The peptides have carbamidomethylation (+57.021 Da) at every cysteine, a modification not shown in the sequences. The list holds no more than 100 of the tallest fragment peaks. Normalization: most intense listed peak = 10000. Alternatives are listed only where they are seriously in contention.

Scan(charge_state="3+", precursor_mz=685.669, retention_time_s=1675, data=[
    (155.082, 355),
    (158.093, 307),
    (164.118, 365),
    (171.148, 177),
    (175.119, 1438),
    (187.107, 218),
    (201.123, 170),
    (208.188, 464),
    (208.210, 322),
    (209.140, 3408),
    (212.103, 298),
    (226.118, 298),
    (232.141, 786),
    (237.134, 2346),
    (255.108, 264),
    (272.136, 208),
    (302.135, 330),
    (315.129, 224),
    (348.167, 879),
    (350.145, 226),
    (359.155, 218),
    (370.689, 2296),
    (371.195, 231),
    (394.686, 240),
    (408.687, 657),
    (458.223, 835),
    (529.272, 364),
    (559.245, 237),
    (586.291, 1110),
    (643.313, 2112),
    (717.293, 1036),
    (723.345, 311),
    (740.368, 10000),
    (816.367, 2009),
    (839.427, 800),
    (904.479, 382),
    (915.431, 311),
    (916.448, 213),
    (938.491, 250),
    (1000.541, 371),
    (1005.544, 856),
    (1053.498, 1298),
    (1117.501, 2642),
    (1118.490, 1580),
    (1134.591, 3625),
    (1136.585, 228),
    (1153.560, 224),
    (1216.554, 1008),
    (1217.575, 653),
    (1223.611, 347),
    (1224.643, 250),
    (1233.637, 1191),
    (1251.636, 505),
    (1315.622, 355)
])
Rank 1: DRPGGSM(ox)VVSDVVPGGPAEGR
Est. probability: 99%
Formula: C84H139N27O31S
Explained intensity: 64%
Bond coverage: 12 of 20
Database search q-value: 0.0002
From protein: Tight junction protein ZO-3 (TJP3, O95049)
Organism: Homo sapiens
Ion assignments:
| m/z | ion |
|---|---|
| 155.082 | int. PG |
| 158.093 | y1-NH3 |
| 175.119 | y1 |
| 187.107 | int. VS |
| 212.103 | int. PGG |
| 226.118 | int. GPA |
| 232.141 | y2 |
| 255.108 | b2-NH3 |
| 272.136 | b2 |
| 302.135 | int. VSD |
| 350.145 | b7-H2O 2+ |
| 359.155 | b7 2+ |
| 370.689 | y8 2+ |
| 408.687 | b8 2+ |
| 458.223 | b9 2+ |
| 529.272 | y5 |
| 559.245 | b11 2+ |
| 586.291 | y6 |
| 643.313 | y7 |
| 717.293 | b7 |
| 723.345 | y8-NH3 |
| 740.368 | y8 |
| 816.367 | b8 |
| 839.427 | y9 |
| 915.431 | b9 |
| 938.491 | y10 |
| 1053.498 | b11-CH4SO |
| 1117.501 | b11 |
| 1216.554 | b12 |
| 1251.636 | b13-CH4SO |
| 1315.622 | b13 |

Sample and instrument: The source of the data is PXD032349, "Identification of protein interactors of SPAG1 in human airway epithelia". Sample source (organism): Homo sapiens. The proteins had been digested by trypsin. Fragmentation was carried out by HCD, with Q Exactive HF as the instrument.